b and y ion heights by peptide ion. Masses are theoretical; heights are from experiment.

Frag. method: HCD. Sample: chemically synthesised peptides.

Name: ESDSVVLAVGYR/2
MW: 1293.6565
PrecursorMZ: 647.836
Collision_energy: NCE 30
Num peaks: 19
175.119 6 y1
217.082 4 b2
332.109 4 b3
338.182 3 y2
395.204 23 y3
419.141 5 b4
494.272 18 y4
518.209 5 b5
565.309 45 y5
583.314 1 y11++
617.278 3 b6
678.393 64 y6
730.362 1 b7
777.462 100 y7
801.399 1 b8
876.530 17 y8
963.562 13 y9
1078.589 12 y10
1165.621 2 y11

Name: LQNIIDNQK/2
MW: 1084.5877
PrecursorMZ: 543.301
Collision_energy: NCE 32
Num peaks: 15
147.113 4 y1
242.150 68 b2
275.171 6 y2
309.166 1 y5++
356.193 34 b3
365.708 1 y6++
389.214 26 y3
469.277 6 b4
486.759 3 y8++
504.241 43 y4
617.325 69 y5
697.388 1 b6
730.409 24 y6
844.452 100 y7
972.511 4 y8

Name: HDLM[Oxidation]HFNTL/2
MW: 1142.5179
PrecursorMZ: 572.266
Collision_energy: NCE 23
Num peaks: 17
233.150 9 y2
253.093 17 b2
325.639 5 b5++
347.193 9 y3
366.177 3 b3
399.174 11 b6++
456.195 93 b7++
494.261 5 y4
506.719 100 b8++
513.213 11 b4
631.320 10 y5
650.271 23 b5
778.355 2 y6
797.340 30 b6
891.439 12 y7
911.383 15 b7
1006.466 18 y8

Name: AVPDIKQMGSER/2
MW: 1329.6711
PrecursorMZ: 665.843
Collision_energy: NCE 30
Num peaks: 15
171.113 4 b2
175.119 3 y1
304.162 1 y2
418.208 2 y7++
448.215 3 y4
474.750 13 y8++
532.264 3 y9++
579.255 4 y5
580.790 100 y10++
630.324 3 y11++
707.314 12 y6
835.409 10 y7
948.493 5 y8
1063.520 2 y9
1160.573 13 y10